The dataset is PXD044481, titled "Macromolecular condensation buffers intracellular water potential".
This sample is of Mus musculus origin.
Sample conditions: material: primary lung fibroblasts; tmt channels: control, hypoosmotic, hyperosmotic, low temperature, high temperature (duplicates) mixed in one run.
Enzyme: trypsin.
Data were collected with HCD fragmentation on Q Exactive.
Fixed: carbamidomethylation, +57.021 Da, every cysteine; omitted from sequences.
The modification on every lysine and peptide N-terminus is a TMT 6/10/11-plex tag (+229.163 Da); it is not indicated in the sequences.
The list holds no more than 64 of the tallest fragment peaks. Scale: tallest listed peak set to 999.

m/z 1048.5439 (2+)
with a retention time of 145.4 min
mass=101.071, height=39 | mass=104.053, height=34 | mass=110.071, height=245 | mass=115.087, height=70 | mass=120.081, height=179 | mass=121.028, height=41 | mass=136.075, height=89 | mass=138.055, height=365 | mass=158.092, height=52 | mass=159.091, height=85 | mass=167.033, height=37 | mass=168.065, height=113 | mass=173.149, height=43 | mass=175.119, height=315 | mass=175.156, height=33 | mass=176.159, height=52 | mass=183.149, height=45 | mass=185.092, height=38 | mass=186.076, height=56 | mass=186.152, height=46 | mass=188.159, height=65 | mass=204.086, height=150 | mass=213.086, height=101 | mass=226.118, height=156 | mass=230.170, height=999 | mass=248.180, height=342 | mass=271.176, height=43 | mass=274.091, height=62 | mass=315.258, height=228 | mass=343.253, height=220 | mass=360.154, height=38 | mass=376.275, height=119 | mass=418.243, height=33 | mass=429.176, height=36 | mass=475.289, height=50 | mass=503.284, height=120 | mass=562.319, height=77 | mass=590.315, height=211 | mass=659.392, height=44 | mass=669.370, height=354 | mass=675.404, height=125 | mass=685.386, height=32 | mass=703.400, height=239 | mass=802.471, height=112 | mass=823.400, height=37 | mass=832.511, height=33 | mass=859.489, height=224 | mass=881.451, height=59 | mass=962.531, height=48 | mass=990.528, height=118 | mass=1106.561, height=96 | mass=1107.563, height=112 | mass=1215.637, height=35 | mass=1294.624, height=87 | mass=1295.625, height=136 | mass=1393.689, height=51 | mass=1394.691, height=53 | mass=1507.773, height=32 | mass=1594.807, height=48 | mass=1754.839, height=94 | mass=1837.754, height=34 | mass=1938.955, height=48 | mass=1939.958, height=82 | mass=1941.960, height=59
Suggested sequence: ICSLVGMPQPDFSFLR
Confidence in the match: near certain
Modifications: only the fixed ones | Error: -3.1 ppm | Share of listed intensity explained: 65% | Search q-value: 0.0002 | From protein: 5'-3' exoribonuclease 1 (Xrn1, P97789) | Protein positions: 1477-1492 | Protein's organism: Mus musculus | Neutral mass: 2095.073 Da | Order taken from the database: P8-Q9, P10-D11, F12-L15
Peak labels: 101.071 [imm. Q] | 104.053 [imm. M] | 120.081 [imm. F] | 158.092 [y1-NH3] | 175.119 [y1] | 185.092 [internal PD-CO] | 213.086 [internal PD] | 226.118 [internal PQ] | 230.170 [intact tag] | 271.176 [y2-NH3] | 315.258 [a1] | 343.253 [b1] | 360.154 [internal PDF] | 418.243 [y3-NH3] | 475.289 [a2] | 503.284 [b2] | 562.319 [a3] | 590.315 [b3] | 669.370 [y5] | 675.404 [a4] | 685.386 [b4-H2O] | 703.400 [b4] | 802.471 [b5] | 859.489 [b6] | 881.451 [y7] | 962.531 [a7] | 990.528 [b7] | 1106.561 [y9] | 1107.563 [y9 iso1] | 1215.637 [b9] | 1294.624 [y11] | 1295.625 [y11 iso1] | 1393.689 [y12] | 1394.691 [y12 iso1]